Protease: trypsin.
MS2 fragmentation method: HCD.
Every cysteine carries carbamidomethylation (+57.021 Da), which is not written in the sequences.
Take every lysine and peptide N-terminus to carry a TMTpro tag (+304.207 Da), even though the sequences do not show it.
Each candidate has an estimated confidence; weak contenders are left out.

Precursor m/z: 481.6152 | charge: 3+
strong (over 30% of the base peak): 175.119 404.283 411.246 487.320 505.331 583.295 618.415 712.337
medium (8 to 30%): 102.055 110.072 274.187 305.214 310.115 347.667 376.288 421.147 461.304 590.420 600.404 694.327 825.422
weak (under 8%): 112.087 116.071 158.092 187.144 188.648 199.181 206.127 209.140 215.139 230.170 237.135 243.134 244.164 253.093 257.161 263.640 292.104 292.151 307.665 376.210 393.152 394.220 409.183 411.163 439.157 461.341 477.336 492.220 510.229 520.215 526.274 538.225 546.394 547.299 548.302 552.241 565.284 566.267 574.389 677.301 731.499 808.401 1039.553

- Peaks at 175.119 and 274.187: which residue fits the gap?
  A gap of 99.068 fits valine (V), residue mass 99.068.

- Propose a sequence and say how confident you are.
  VTLLEGDHVR (confidence 99%)

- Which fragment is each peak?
  imm(E) (102.055); imm(H) (110.072); imm(R-NH3) (112.087); y1-NH3 (158.092); y1 (175.119); internal TL-CO (187.144); y3²⁺ (206.127); internal HV-CO (209.140); internal TL (215.139); internal HV (237.135); internal LE (243.134); internal DH (253.093); y2-NH3 (257.161); y4²⁺ (263.640); y2 (274.187); y5²⁺ (292.151); cleaved tag (305.214); internal GDH (310.115); y6-H2O²⁺ (347.667); a1 (376.288); y3-NH3 (394.220); b1 (404.283); internal GDHV (409.183); y3 (411.246); internal EGDH (439.157); a2 (477.336); b2-H2O (487.320); b2 (505.331); y4 (526.274); y5-H2O (565.284); y5-NH3 (566.267); y5 (583.295); a3 (590.420); b3-H2O (600.404); b3 (618.415); y6-H2O (694.327); y6 (712.337); b4 (731.499); y7-NH3 (808.401); y7 (825.422); y9 (1039.553)